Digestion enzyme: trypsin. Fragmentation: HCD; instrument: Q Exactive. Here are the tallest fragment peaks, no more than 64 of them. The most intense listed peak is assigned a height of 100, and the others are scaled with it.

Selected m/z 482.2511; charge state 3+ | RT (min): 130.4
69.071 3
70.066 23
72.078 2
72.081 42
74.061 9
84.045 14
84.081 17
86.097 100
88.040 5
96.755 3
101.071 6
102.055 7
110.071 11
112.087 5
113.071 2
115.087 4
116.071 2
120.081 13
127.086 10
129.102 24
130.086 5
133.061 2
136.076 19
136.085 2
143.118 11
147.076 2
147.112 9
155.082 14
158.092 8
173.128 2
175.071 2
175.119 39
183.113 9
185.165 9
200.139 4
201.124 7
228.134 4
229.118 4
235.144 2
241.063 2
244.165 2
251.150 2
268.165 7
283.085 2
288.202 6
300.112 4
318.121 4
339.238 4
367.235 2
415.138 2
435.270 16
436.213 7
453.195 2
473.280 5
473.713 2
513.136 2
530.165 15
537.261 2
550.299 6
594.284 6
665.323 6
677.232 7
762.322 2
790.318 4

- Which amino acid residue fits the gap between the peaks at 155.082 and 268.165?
  Gap: 113.083 | Match: leucine or isoleucine (L/I) | Residue mass: 113.084

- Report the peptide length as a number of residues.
  A total of 15 residues.

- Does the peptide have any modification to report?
  Negative.

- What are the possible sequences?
  GPLVGAIDQGTSSSR, confident

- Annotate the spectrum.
  y1 +R: 175.119
y4 +SSS: 436.213
y5 +T: 537.261
y6 +G: 594.284
b2 +GP: 155.082
b3 +L: 268.165
b4 +V: 367.235
y1-NH3: 158.092
a2: 127.086
a4: 339.238
int SS-CO: 147.076
int SS: 175.071
int ID-CO: 201.124
int VGA: 228.134
int ID: 229.118
P immonium: 70.066
V immonium: 72.081
T immonium: 74.061
Q-NH3 immonium: 84.045
L/I immonium: 86.097
D immonium: 88.040
Q immonium: 101.071
R-NH3 immonium: 112.087

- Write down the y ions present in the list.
  y1, y4, y5 and y6.

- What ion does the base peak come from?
  The identity of the m/z 86.097 peak is L/I immonium: the immonium ion of leucine or isoleucine.

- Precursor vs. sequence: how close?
  The error is -0.2 ppm, given a calculated m/z of 482.2512.